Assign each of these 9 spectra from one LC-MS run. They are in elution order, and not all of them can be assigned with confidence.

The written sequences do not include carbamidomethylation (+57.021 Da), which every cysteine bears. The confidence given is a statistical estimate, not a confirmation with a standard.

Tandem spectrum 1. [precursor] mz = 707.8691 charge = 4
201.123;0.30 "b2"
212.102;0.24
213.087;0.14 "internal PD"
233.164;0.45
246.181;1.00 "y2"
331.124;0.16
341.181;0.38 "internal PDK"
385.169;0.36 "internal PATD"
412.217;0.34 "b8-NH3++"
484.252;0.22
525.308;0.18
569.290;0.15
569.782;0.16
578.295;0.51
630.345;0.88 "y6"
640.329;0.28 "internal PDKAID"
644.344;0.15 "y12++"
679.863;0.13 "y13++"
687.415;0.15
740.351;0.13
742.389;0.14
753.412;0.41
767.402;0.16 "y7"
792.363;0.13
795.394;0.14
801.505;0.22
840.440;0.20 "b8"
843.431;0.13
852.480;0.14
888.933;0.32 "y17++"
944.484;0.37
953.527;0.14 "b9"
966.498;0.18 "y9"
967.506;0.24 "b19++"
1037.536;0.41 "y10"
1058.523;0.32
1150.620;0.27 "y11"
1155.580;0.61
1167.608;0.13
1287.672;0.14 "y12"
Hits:
1. SLPDKAIDLVDMTAAHLAAQHPATDVK, 99%
Backbone bonds with an ion: 13 of 26
Protein: ATP-dependent Clp protease ATP-binding subunit (IGS65_003420, A0AAX1K4C1)
Precursor neutral mass: 2827.447 Da

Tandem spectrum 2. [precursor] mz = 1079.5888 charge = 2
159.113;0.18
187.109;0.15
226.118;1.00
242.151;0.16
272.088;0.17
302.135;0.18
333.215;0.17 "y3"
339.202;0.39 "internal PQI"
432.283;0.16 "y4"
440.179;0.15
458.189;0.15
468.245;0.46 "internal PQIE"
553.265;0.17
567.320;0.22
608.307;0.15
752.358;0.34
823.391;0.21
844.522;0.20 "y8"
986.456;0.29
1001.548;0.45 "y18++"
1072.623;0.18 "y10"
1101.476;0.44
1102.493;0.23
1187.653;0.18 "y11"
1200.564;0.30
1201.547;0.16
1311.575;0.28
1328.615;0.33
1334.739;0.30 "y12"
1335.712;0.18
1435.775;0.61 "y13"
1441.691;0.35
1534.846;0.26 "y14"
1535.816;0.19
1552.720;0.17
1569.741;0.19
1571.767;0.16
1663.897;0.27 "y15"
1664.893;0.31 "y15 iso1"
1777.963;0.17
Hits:
1. GVPQIEVTFDIDKNGIVSVK, 99%
Backbone bonds with an ion: 10 of 19
Protein: Chaperone protein DnaK (dnaK, O06942)
Precursor neutral mass: 2157.163 Da
Probable co-eluting peptide: SVDSSIQIQVDYAGSFGDAAK [z=2] - b2 187.109, b3 302.135, y6 608.307, y8 752.358, y9 823.391, y10 986.456, y13 1328.615, y14 1441.691

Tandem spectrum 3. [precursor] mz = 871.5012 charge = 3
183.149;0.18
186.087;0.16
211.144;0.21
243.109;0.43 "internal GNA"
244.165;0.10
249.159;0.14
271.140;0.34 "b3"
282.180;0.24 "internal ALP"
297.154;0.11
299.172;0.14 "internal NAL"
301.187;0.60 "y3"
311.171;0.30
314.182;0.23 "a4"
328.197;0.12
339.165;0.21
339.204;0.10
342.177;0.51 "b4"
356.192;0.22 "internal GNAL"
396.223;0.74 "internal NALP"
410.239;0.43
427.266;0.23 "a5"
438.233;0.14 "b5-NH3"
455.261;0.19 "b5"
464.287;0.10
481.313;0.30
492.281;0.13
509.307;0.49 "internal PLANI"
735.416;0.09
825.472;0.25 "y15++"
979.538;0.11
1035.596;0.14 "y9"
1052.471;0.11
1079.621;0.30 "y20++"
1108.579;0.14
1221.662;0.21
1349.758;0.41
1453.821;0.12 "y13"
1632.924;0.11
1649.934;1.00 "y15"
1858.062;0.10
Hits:
1. VGNALPLANIPVGTFIHNIELKPGK, 90%
Backbone bonds with an ion: 7 of 24
Protein: Large ribosomal subunit protein uL2 (rplB, A0AAX1K108)
Precursor neutral mass: 2611.482 Da

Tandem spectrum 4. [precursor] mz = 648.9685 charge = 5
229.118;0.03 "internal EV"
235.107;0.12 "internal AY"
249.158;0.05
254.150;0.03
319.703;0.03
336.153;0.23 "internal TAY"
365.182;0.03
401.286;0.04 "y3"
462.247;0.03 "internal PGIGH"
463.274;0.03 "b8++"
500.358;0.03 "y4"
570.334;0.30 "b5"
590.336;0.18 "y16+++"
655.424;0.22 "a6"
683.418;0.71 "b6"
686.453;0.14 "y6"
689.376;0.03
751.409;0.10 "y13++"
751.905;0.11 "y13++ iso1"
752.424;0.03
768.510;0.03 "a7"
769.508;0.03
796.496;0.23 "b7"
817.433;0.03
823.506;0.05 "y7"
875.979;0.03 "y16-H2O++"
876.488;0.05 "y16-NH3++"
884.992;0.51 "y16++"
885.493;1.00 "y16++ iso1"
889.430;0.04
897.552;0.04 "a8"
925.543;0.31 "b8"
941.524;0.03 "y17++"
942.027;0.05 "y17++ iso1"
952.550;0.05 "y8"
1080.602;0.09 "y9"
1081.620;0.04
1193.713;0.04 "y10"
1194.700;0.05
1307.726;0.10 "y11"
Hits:
1. VRLSNLIEVTAYIPGIGHNLQEHSVVLIR, 99%
Backbone bonds with an ion: 15 of 28
Protein: Small ribosomal subunit protein uS12 (rpsL, P59167)
Precursor neutral mass: 3239.806 Da

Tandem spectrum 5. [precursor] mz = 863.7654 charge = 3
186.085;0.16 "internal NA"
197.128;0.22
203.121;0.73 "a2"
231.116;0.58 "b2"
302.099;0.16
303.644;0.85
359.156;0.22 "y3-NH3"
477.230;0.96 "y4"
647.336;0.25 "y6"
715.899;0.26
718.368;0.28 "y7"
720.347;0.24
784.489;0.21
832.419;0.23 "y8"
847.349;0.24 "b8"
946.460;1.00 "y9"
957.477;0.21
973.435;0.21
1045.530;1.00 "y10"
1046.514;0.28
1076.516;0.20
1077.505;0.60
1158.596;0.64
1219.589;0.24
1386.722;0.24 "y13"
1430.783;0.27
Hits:
1. MVDEATEALGSVDILVNNAGITNDK, 90%
Backbone bonds with an ion: 9 of 24
Protein: 3-oxoacyl-[acyl-carrier-protein] reductase (fabG, A0AAX1K2C8)
Precursor neutral mass: 2588.274 Da

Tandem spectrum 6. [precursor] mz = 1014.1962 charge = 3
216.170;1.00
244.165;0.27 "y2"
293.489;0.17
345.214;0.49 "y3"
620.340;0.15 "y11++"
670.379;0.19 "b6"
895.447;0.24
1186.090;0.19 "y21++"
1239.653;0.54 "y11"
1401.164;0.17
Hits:
1. KIEEAVYQLLEALGEDPNREGLLDTPK, 60%
2. other, 40%
Precursor neutral mass: 3039.567 Da

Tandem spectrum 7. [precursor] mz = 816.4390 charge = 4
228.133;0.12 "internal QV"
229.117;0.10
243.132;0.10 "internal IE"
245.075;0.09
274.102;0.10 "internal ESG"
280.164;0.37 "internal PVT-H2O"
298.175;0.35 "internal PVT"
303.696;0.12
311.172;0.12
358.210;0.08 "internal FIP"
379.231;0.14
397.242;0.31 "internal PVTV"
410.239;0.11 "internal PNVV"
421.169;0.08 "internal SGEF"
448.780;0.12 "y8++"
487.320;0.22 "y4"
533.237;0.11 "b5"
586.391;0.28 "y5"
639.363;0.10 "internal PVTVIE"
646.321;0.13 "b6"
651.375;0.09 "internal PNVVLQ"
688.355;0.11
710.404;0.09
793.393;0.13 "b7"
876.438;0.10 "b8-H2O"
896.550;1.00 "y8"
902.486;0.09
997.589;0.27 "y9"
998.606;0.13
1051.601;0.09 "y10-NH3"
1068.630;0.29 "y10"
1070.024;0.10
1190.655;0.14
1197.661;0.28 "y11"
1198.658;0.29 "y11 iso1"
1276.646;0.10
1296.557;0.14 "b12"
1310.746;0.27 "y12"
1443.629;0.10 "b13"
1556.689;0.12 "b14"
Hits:
1. VGM[+15.9949]TQIFTESGEFIPVTVIEATPNVVLQVK, 90%
Backbone bonds with an ion: 13 of 29
Protein: Large ribosomal subunit protein uL3 (rplC, Q8DS16)
Precursor neutral mass: 3261.727 Da

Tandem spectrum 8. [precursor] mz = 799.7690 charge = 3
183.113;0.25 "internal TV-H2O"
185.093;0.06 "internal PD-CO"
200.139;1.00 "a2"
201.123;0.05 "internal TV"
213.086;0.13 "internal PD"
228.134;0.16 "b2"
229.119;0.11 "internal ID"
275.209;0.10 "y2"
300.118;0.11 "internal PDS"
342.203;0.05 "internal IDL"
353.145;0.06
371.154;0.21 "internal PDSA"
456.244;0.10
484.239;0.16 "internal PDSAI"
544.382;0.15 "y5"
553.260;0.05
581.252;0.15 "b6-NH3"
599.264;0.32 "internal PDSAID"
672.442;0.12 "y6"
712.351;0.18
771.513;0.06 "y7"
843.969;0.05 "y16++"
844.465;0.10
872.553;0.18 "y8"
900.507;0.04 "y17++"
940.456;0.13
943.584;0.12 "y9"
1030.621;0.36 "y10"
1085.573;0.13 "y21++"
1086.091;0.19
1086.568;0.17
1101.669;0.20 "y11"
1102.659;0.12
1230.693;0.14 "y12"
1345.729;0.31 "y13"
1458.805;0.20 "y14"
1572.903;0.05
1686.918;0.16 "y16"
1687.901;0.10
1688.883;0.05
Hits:
1. NLPDSAIDLLDEASATVQGLVKK, 99%
Backbone bonds with an ion: 14 of 22
Protein: ATP-dependent Clp protease ATP-binding subunit (IGS65_006955, A0AAX1K1P5)
Precursor neutral mass: 2396.285 Da

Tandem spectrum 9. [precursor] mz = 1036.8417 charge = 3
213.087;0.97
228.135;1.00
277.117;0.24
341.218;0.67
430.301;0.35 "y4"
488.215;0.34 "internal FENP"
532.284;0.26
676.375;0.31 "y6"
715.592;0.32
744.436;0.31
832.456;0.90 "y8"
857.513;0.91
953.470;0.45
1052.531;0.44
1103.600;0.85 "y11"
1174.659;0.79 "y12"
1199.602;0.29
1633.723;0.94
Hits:
1. TVVWNGPM[+15.9949]GVFENPDFQAGTIGVMDAIVK, 60%
2. other, 40%
Precursor neutral mass: 3107.503 Da

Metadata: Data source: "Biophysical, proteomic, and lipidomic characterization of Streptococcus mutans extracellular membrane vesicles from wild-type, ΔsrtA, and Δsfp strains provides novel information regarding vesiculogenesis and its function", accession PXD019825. The sample was taken from Streptococcus mutans serotype C. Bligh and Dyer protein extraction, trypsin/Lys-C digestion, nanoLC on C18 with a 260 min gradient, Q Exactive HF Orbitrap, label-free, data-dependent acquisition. Experimental condition: material: cytoplasmic membrane; medium: Terleckyj defined medium; genotype: srtA deletion. Protein cleavage by trypsin. The instrument in this experiment was Q Exactive HF.